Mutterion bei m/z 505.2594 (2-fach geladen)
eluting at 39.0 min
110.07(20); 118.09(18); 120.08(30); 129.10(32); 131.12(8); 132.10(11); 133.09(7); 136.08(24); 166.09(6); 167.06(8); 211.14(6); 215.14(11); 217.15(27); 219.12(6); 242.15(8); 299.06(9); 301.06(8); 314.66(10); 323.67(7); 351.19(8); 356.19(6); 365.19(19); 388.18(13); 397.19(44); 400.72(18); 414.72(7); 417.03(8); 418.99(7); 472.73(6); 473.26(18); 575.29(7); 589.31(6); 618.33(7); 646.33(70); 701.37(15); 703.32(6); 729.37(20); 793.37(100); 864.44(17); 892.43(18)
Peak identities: [(793.37, "b7"), (646.33, "b6"), (397.19, "b7^2+"), (120.08, "imm F"), (217.15, "y2"), (729.37, "b7-CH4SO"), (892.43, "b8"), (118.09, "y1"), (473.26, "parent-CH4SO^2+"), (864.44, "a8"), (388.18, "b7-H2O^2+"), (314.66, "b6-H2O^2+"), (618.33, "a6"), (575.29, "b5"), (323.67, "b6^2+")]
ID: SRFPSAM(ox)VV
Assignment confidence: 0.98
Alternatives: none
Mods: oxidation on M7 | Chemical formula: C44H72N12O13S | Calculated monoisotopic mass: 1008.5063 Da | Bond coverage: 4 of 8 | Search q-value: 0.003 | Protein's organism: Homo sapiens | Stretches of unproven order: S1-S5

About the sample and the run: organism=Homo sapiens. Recorded for this sample: strain: LP-1; material: cell line MHC class I immunopeptides; extract: sequential acetonitrile elution (mix). These are peptides measured without any protease digest. Fragmentation: HCD; instrument: Q Exactive.